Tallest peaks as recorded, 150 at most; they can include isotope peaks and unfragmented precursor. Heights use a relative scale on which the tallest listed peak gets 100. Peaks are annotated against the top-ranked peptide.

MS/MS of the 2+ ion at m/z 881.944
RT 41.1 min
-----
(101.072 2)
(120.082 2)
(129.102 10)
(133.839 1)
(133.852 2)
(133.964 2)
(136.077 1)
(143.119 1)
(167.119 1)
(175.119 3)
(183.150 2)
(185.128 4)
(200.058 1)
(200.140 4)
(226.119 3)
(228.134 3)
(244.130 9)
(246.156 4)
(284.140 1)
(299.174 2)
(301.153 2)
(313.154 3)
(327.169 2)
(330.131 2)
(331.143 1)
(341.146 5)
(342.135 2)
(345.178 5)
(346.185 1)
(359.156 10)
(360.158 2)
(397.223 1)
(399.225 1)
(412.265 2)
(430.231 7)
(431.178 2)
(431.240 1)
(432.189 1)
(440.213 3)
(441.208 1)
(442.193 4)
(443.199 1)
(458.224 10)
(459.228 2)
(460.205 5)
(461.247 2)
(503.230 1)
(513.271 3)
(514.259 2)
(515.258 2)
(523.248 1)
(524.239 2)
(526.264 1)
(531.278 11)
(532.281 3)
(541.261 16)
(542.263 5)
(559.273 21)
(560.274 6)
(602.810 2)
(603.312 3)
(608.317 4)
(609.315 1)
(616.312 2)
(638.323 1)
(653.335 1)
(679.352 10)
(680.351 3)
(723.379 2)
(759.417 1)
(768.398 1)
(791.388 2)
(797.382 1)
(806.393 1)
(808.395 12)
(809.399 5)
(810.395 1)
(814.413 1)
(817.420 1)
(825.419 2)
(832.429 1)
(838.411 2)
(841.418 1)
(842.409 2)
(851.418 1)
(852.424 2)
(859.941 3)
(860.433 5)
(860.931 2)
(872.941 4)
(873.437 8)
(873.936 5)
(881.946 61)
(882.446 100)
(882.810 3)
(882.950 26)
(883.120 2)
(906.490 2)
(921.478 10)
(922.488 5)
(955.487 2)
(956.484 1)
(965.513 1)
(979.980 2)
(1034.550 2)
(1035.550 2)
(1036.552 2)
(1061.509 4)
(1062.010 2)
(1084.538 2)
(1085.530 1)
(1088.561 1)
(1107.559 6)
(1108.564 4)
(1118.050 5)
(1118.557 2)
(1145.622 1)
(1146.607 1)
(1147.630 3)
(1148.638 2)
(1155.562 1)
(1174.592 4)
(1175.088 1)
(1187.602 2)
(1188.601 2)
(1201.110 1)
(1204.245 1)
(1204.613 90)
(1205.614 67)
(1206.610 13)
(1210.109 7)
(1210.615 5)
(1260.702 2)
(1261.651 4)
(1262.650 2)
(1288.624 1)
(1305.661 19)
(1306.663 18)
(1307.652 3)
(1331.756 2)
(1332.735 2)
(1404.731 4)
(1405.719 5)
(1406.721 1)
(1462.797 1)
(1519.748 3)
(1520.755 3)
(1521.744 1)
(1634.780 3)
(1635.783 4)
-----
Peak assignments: y1 = 175.119 | y2 = 246.156 | y4 = 461.247 | y5 = 608.317 | y6 = 679.352 | y7 = 808.395 | y8 = 921.478 | y9 = 1107.559 | y10 = 1204.613 | y10(2+) = 602.810 | y11 = 1305.661 | y11(2+) = 653.335 | y12 = 1404.731 | y13 = 1519.748 | y14 = 1634.780 | b2 = 244.130 | b3 = 359.156 | b4 = 458.224 | b5 = 559.273 | b7 = 842.409 | b8 = 955.487 | b9 = 1084.538 | b10 = 1155.562 | y11-NH3 = 1288.624 | b2-H2O = 226.119 | b3-H2O = 341.146 | b4-H2O = 440.213 | b5-H2O = 541.261 | a4 = 430.231 | a5 = 531.278 | a7 = 814.413 | p-H2O(2+) = 872.941 | p-NH3(2+) = 873.437 | p(2+) = 881.946 | int(PW) = 284.140 | int(DDV) = 330.131 | int(PWL) = 397.223 | int(DDVT) = 431.178 | int(PWLE) = 526.264 | Imm-F = 120.082 | b3 isotope = 360.158 | b4 isotope = 459.228 | a5 isotope = 532.281 | b5-H2O isotope = 542.263 | b5 isotope = 560.274 | y10(2+) isotope = 603.312 | y5 isotope = 609.315 | y6 isotope = 680.351 | y7 isotope = 809.399 | y7 2nd isotope = 810.395 | p-NH3(2+) isotope = 873.936 | p(2+) isotope = 882.446 | p(2+) 2nd isotope = 882.950 | y8 isotope = 922.488 | b8 isotope = 956.484 | y9 isotope = 1108.564 | y10 isotope = 1205.614 | y10 2nd isotope = 1206.610 | y11 isotope = 1306.663 | y13 isotope = 1520.755 | y14 isotope = 1635.783
Possible peptides:
- KDDVTPWLEAFTNAR (0.99)
Modified residues: none
Formula: C79H119N21O25
Calculated mass: 1761.8686 Da
Matched intensity: 76%
Taxon: Cellulophaga lytica
Measured neutral mass: 1761.873 Da

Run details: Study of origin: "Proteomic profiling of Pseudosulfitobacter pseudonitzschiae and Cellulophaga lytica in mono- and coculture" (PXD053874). The study's record names Cellulophaga lytica and Pseudosulfitobacter pseudonitzschiae. The proteins had been digested by trypsin. The peptide ions were fragmented by HCD; the mass spectrometer was Orbitrap Exploris 480.